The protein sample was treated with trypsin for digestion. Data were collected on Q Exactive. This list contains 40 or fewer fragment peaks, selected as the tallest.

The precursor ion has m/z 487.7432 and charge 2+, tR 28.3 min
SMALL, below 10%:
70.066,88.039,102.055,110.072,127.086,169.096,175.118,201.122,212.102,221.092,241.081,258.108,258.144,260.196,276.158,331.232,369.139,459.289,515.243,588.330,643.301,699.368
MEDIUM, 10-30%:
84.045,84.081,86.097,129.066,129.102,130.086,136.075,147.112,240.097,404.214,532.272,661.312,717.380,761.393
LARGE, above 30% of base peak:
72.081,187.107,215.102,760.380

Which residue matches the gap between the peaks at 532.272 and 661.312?
gap=129.040; residue=glutamate (E); residue mass=129.043

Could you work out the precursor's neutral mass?
Take the m/z, subtract 1.00728, multiply what remains by 2, and you get 973.472 Da.

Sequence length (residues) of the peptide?
Peptide length = 9 residues.

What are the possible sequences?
{"DVVEQGAEK": "99%"}

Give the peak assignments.
147.112 -> y1, 276.158 -> y2, 404.214 -> y4, 532.272 -> y5, 661.312 -> y6, 760.380 -> y7, 215.102 -> b2, 129.102 -> y1-H2O, 130.086 -> y1-NH3, 258.144 -> y2-H2O, 515.243 -> y5-NH3, 643.301 -> y6-H2O, 88.039 -> a1, 187.107 -> a2, 129.066 -> int. GA, 240.097 -> int. EQ-H2O, 258.108 -> int. EQ, 72.081 -> immonium V, 84.045 -> immonium E-H2O, 84.081 -> immonium K-NH3, 102.055 -> immonium E

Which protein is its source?
ADP-ribosylation factor GTPase-activating protein GLO3 (GLO3, P38682), residues 474 to 482.

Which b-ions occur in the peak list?
b2.

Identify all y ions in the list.
y1, y2, y4, y5, y6 and y7.

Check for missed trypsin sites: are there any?
There are none.